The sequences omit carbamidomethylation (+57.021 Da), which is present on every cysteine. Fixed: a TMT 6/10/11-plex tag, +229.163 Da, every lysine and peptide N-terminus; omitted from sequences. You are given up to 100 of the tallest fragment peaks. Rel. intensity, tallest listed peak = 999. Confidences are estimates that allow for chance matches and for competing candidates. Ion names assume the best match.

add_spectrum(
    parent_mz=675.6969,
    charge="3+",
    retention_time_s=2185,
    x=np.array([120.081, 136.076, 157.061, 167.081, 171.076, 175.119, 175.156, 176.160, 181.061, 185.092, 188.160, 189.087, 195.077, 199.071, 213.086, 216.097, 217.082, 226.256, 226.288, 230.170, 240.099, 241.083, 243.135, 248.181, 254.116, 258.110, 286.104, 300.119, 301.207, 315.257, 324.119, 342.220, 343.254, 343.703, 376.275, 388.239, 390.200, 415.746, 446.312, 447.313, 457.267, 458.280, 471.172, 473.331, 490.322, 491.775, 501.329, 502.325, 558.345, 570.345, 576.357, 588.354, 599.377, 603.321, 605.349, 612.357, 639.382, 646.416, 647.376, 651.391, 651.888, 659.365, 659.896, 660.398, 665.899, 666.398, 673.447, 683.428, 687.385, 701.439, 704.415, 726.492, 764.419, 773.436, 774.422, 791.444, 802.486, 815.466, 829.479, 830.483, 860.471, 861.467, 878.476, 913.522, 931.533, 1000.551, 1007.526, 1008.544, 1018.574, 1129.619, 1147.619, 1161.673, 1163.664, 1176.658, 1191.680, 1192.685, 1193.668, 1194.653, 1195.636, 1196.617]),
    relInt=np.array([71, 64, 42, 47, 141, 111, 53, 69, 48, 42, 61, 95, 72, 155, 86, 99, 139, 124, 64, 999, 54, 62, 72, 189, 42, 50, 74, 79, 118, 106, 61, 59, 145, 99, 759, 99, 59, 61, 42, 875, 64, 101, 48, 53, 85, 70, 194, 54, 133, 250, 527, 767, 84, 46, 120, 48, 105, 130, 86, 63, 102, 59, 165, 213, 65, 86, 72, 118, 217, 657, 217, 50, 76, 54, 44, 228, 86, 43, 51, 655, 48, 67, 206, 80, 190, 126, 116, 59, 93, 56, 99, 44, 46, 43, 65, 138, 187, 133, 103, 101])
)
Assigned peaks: 171.076 = internal-TS-H2O, 189.087 = internal-TS, 199.071 = internal-SE-H2O, 216.097 = internal-SQ, 217.082 = internal-SE, 230.170 = tag ion, 240.099 = internal-QE-H2O, 243.135 = internal-LE, 258.110 = internal-QE, 301.207 = b(1), 343.703 = y(4)-H2O++, 376.275 = y(1), 388.239 = b(2), 447.313 = y(2), 473.331 = a(3), 501.329 = b(3), 558.345 = y(3)-H2O, 570.345 = b(4)-H2O, 576.357 = y(3), 588.354 = b(4), 673.447 = a(5), 683.428 = b(5)-H2O, 687.385 = y(4)-NH3, 701.439 = b(5), 704.415 = y(4), 773.436 = y(5)-H2O, 774.422 = y(5)-NH3, 791.444 = y(5), 802.486 = a(6), 830.483 = b(6), 860.471 = y(6)-H2O, 878.476 = y(6), 913.522 = b(7)-H2O, 931.533 = b(7), 1000.551 = b(8)-H2O, 1007.526 = y(7), 1018.574 = b(8), 1147.619 = b(9)
Suggested sequence: ASLSLETSESSQEAK
Reliability: very strong
Competing matches: none
Modifications: only the fixed ones
Theoretical neutral mass: 2024.0679 Da
Protein: Inositol hexakisphosphate kinase 1 (IP6K1, Q92551)
Location: 136-150
Precursor neutral mass: 2024.069 Da

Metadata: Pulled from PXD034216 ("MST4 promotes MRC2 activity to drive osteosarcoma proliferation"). Sample organism: Homo sapiens. Experimental condition: strain: SaOS-2; material: osteosarcoma cells; tmt mix: MST4 overexpression and empty vector control, three replicates each. The enzyme used for digestion was trypsin. Fragmentation was carried out by HCD, with Orbitrap Fusion as the instrument.